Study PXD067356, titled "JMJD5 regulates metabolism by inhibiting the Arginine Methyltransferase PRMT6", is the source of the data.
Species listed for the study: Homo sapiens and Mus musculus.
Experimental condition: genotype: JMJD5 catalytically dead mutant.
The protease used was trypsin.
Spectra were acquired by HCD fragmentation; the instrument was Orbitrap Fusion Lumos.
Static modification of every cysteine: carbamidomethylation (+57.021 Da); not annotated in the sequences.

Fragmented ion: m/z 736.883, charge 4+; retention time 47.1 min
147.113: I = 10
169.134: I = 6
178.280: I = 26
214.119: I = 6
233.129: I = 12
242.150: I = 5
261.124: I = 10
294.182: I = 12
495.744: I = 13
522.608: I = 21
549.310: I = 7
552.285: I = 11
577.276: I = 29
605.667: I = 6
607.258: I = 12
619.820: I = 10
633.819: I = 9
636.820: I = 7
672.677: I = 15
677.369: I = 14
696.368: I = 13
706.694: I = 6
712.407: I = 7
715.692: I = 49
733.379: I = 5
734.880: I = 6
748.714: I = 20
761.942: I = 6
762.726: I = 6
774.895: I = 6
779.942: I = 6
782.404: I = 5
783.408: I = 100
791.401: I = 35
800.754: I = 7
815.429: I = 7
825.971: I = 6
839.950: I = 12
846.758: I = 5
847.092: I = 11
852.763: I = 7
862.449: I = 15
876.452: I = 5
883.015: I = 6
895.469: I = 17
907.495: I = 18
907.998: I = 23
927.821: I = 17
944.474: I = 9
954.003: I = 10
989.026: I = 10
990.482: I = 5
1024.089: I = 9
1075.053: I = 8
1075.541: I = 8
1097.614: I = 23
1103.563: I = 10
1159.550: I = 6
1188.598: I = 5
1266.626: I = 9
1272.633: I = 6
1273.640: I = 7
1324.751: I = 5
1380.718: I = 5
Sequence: YPVWLHNQDLLPDANSQRVYQIFK (secure)
Formula: C137H202N36O37 | Explained intensity: 45% | Protein: Isoform 2 of Lung adenoma susceptibility protein 2 (LAS2, Q8IYD9-2) | Position in protein: 261-284 | Species: Homo sapiens | Neutral mass: 2943.503 Da
Identified fragments: y1 147.113; y2 294.182; y11++ 677.369; y12++ 734.880; y13++ 783.408; y13+++ 522.608; y14++ 839.950; y16++ 954.003; y18++ 1075.053; y19+++ 762.726; y21+++ 862.449; y22+++ 895.469; y23+++ 927.821; b2 261.124; b9++ 577.276; b10 1266.626; b10++ 633.819; b21+++ 846.758; y13-NH3++ 774.895; a2 233.129; internal QI 242.150; internal YQIF 552.285; b21+++ isotope 847.092